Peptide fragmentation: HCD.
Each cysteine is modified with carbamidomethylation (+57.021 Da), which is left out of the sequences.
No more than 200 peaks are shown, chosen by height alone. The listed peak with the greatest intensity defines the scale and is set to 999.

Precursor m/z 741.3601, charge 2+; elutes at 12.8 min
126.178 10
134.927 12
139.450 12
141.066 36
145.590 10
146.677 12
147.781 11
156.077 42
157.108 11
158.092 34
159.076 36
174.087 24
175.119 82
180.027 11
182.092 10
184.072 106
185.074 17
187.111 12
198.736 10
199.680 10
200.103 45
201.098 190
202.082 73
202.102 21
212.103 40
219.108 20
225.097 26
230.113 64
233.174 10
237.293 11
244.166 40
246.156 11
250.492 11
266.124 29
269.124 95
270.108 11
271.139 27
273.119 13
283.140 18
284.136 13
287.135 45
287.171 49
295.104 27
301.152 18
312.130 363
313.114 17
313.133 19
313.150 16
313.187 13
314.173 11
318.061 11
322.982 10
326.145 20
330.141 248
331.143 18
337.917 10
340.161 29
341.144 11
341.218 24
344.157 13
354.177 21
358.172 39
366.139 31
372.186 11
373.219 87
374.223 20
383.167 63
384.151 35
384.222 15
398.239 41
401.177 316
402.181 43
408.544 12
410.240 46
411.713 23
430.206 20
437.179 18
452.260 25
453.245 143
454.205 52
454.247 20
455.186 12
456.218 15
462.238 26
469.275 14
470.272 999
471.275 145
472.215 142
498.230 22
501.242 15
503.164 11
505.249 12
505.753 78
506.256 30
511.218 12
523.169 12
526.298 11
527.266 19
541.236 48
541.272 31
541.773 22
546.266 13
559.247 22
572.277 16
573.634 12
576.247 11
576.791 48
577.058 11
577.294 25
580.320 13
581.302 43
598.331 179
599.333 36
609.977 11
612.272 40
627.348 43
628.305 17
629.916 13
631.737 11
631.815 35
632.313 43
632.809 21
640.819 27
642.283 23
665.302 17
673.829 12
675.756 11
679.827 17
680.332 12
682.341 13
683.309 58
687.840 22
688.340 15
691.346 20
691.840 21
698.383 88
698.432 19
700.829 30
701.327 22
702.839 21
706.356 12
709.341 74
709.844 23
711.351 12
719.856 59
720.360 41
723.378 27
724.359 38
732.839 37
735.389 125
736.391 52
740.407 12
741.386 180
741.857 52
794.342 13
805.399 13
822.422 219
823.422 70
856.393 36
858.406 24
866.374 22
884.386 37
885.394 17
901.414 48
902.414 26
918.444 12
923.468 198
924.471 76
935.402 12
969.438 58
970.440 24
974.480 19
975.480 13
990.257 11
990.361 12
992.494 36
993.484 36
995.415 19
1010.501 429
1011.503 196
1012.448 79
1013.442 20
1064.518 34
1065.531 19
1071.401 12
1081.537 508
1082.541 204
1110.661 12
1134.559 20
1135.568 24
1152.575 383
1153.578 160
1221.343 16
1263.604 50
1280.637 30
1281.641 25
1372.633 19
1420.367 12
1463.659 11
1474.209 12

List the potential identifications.
(carb)-GTQAASTSHQPPTR
Match confidence: very high

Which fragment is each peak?
  470.272 y4
  1081.537 y10
  1010.501 y9
  1152.575 y11
  312.130 b3-18
  401.177 b4
  330.141 b3
  822.422 y7
  1082.541 y10 iso1
  923.468 y8
  1011.503 y9 iso1
  598.331 y5
  1153.578 y11 iso1
  471.275 y4 iso1
  453.245 y4-17
  472.215 b5
  735.389 y6
  184.072 b2-18
  373.219 y3
  175.119 y1
  1012.448 b10
  505.753 y9^2
  924.471 y8 iso1
  202.082 b2
  823.422 y7 iso1
  230.113 int(TQ)
  383.167 b4-18
  454.205 b5-18
  736.391 y6 iso1
  1263.604 y12-17
  576.791 y11^2
  541.236 b6-18
  200.103 int(QA)
  402.181 b4 iso1
  632.313 y12-17^2
  581.302 y5-17
  212.103 int(TQ-18)
  358.172 int(QAAS)
  732.839 precursor-17^2
  884.386 b9
  856.393 a9
  992.494 y9-18
  159.076 int(AS)
  599.333 y5 iso1
  141.066 int(AS-18)
  631.815 y12-18^2
  384.151 b4-17
  158.092 y1-17
  1064.518 y10-17
  541.272 y10^2
  506.256 y9^2 iso1
  1280.637 y12
  266.124 int(HQ)
  271.139 int(QAA)
  640.819 y12^2
  225.097 int(SH)
  462.238 y8^2
  1281.641 y12 iso1
  577.294 y11^2 iso1
  452.260 y4-18
  174.087 a2
  1135.568 y11-18 iso1
  642.283 b7-18
  411.713 y7^2
  541.773 y10^2 iso1
  559.247 b6
  866.374 b9-18
  632.809 y12-17^2 iso1
  374.223 y3 iso1
  454.247 y4-17 iso1
  691.346 y13^2
  1134.559 y11-18
  326.145 int(TSH)
  313.133 b3-18 iso1
  1065.531 y10-17 iso1
  995.415 b10-17
  283.140 int(TQA-18)
  301.152 int(TQA)
  331.143 b3 iso1
  313.114 b3-17
  885.394 b9 iso1
  185.074 b2-18 iso1
  805.399 y7-17
  682.341 y13-18^2
  580.320 y5-18
  455.186 b5-17
  157.108 y1-18
  372.186 int(TQAA)

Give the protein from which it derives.
NEDD4-binding protein 1 (N4BP1, O75113), residues 801 to 814.

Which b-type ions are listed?
b2, b3, b4, b5, b6, b9 and b10.

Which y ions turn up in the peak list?
y1, y3, y4, y5, y6, y7, y8, y9, y10, y11, y12 and y13.

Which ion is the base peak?
mz=470.272; ion=y4; description=the last 4 residues (PPTR), charge 1+